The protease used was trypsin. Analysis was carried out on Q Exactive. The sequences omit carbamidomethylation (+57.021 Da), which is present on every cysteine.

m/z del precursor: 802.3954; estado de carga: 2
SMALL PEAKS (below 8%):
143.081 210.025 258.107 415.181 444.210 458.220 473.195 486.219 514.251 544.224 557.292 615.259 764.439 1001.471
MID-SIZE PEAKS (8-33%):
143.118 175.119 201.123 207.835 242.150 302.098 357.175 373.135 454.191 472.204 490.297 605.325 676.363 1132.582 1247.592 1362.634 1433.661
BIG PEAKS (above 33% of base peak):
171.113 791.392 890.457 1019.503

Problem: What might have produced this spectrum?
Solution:
#1 VAADDIEVDADTTIR (prob. 99%)

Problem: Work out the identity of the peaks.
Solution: y1 +R 175.119, y4 +TTI 490.297, y5 +D 605.325, y6 +A 676.363, y7 +D 791.392, y8 +V 890.457, y9 +E 1019.503, y10 +I 1132.582, y11 +D 1247.592, y12 +D 1362.634, y13 +A 1433.661, b2 +VA 171.113, b3 +A 242.150, b4 +D 357.175, b5 +D 472.204, b5-H2O 454.191, a2 143.118, a5 444.210, int(AA) 143.081, int(AAD) 258.107, int(ADD) 302.098, int(AADD) 373.135, int(ADDI) 415.181

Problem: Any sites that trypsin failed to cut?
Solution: It has none.